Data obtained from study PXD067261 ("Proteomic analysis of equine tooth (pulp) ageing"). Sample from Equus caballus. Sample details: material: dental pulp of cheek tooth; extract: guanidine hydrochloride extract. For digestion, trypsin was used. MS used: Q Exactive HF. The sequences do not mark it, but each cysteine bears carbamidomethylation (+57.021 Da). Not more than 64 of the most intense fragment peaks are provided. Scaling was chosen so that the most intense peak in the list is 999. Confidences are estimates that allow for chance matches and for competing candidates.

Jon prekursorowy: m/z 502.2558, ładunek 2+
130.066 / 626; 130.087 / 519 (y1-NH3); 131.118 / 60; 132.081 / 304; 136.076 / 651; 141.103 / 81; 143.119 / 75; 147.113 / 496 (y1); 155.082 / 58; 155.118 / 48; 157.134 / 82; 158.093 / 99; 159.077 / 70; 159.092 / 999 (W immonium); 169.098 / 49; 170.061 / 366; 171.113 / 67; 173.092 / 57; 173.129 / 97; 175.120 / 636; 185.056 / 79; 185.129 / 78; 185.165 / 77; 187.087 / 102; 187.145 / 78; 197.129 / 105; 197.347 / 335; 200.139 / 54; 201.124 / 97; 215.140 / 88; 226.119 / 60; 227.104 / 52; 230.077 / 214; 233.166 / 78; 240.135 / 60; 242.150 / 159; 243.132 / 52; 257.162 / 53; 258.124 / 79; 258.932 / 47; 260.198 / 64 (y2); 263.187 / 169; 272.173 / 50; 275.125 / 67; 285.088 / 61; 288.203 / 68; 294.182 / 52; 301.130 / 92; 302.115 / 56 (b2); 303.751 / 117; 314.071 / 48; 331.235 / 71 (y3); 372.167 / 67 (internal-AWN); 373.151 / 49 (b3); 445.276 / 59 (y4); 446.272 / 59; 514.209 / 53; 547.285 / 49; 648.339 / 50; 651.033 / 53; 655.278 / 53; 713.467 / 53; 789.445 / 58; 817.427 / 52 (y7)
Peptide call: WDAWNALK
Posterior probability: 0.99
Other candidates: n/a
Mods: none | Monoisotopic mass: 1002.4923 Da | Mass error: +4.7 ppm | From protein: Acyl-CoA-binding protein (DBI, A0A5F5PJZ0) | Residues: 117-124 | Measured neutral mass: 1002.497 Da | Order taken from the database: none